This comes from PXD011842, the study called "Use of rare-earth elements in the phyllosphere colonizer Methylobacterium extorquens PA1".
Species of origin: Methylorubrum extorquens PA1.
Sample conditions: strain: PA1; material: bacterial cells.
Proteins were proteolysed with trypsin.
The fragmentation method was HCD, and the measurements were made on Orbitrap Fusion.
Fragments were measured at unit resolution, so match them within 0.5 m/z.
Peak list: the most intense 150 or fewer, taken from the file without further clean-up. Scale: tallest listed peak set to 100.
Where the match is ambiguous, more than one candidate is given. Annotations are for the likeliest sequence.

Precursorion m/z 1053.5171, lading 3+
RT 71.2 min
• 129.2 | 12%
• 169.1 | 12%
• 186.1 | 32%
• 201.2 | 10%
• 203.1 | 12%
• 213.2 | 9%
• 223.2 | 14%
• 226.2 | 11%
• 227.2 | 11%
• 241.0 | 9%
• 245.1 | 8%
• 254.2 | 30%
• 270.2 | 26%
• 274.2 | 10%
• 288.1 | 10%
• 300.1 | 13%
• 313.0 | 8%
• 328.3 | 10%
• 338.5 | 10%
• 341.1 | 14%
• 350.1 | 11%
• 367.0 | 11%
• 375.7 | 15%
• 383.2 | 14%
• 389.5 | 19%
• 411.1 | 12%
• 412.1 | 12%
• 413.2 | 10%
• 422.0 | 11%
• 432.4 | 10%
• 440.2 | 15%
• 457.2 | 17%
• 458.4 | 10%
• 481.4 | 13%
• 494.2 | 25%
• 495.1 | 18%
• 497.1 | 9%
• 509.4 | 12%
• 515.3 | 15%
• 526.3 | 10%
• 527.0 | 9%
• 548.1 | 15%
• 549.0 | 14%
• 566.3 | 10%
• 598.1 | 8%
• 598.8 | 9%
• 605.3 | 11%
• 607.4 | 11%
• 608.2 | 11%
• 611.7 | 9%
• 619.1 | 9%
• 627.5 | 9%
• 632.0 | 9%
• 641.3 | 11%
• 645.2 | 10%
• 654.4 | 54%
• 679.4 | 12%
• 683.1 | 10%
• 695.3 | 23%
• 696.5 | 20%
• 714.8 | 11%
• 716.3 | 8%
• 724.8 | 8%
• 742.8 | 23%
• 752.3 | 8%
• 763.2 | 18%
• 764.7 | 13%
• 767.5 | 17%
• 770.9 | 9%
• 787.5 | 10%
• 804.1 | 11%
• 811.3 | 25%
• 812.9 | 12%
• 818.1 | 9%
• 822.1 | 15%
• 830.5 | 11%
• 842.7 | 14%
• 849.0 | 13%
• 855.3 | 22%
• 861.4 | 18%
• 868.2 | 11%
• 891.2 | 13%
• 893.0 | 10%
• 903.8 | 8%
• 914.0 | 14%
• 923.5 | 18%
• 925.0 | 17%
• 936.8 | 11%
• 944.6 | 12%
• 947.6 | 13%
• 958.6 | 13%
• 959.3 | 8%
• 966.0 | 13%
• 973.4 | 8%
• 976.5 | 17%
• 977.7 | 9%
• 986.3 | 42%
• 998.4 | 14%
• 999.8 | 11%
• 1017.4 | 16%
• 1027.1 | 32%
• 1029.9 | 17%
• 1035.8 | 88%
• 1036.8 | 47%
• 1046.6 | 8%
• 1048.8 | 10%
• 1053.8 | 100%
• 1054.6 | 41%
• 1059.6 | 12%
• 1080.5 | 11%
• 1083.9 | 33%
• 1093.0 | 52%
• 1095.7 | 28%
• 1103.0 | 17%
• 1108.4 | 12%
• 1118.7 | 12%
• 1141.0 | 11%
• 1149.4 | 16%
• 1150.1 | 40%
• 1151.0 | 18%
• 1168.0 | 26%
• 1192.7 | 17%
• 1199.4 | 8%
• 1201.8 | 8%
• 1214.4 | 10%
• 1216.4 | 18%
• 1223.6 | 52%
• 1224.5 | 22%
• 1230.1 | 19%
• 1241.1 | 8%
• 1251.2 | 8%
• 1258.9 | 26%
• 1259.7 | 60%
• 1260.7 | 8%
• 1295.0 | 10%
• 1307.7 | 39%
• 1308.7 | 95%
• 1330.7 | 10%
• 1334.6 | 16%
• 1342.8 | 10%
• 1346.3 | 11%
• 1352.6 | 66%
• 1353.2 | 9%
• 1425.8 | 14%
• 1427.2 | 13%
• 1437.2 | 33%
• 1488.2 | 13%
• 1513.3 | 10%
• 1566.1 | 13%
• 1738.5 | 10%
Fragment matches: {"432.4": "y4", "716.3": "y7 +ARG", "958.6": "y9 +EL", "1095.7": "y10 +H", "1307.7": "y12 +PD", "654.4": "y12²⁺", "822.1": "y15²⁺ +GYD", "936.8": "y17²⁺ +QT", "1035.8": "y19²⁺ +PT", "1223.6": "y22²⁺ +FDL", "1258.9": "y23²⁺ +A", "186.1": "b2 +GQ", "457.2": "b5 +TGL", "861.4": "b9", "976.5": "b10 +D", "787.5": "b16²⁺", "1192.7": "y11-H2O", "169.1": "b2-NH3", "440.2": "b5-NH3", "903.8": "b26-H2O³⁺"}
Sequence: GQTGLSVAFDLPTQTGYDPDHELARGEVGK (90%)
Calculated mass: 3157.5316 Da
Share of listed intensity explained: 19%
Cleavages seen: 15 of 29
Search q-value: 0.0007
Precursor neutral mass: 3157.529 Da
Order taken from the database: G1-Q2, T3-L5, S6-V7, P12-T13, Q14-T15, Y17-D18, P19-D20, E22-L23, A24-G26, E27-K30